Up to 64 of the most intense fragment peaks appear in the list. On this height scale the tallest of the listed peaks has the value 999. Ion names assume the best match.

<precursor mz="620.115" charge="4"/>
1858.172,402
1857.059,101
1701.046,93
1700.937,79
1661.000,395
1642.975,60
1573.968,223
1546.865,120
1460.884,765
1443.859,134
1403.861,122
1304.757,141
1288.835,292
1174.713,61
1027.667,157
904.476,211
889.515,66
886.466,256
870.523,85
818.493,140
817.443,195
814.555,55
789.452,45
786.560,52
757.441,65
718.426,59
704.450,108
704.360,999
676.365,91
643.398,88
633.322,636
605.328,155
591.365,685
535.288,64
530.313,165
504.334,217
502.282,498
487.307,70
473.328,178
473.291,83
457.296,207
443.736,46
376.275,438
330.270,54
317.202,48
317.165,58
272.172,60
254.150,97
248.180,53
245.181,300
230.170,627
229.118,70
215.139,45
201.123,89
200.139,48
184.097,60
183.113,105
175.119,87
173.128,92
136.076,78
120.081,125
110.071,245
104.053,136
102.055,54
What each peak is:
376.275: y1 +K(tmt)
504.334: y2 +Q
591.365: y3 +S
704.450: y4 +L
818.493: y5 +N
1288.835: y7 +K(tmt)I
1403.861: y8 +D
1460.884: y9 +G
1573.968: y10 +L
1661.000: y11 +S
317.202: b1 +(tmt)-S
502.282: b3 +QG
633.322: b4 +M
704.360: b5 +A
817.443: b6 +L
904.476: b7 +S
1546.865: b11
487.307: y2-NH3
1443.859: y9-NH3
1642.975: y11-H2O
886.466: b7-H2O
605.328: a4
676.365: a5
789.452: a6
173.128: LS-CO internal
183.113: LS-H2O internal
201.123: LS internal
473.291: DK(tmt) internal
530.313: GDK(tmt) internal
643.398: LGDK(tmt) internal
104.053: Imm-M
230.170: tag ion
Leading candidate: (tmt)-SQGMALSLGDK(tmt)INLSQK(tmt) - firm, 99%
Mods: a TMT 6/10/11-plex tag on the N-terminus, a TMT 6/10/11-plex tag on K11 and a TMT 6/10/11-plex tag on K17
Elemental formula: C99[13C]12H192N25[15N]3O32S
Share of listed intensity explained: 71%
From protein: Coatomer subunit beta (COPB1, P53618)

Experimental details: Sample origin: Homo sapiens. Experimental condition: material: esophageal biopsy; multiplexed: Barrett's esophagus, paired adjacent normal and non-Barrett's control biopsies. The peptides come from proteins digested with trypsin. Acquisition was done on Q Exactive HF-X. Note that fragments of known charge are reported as if singly charged.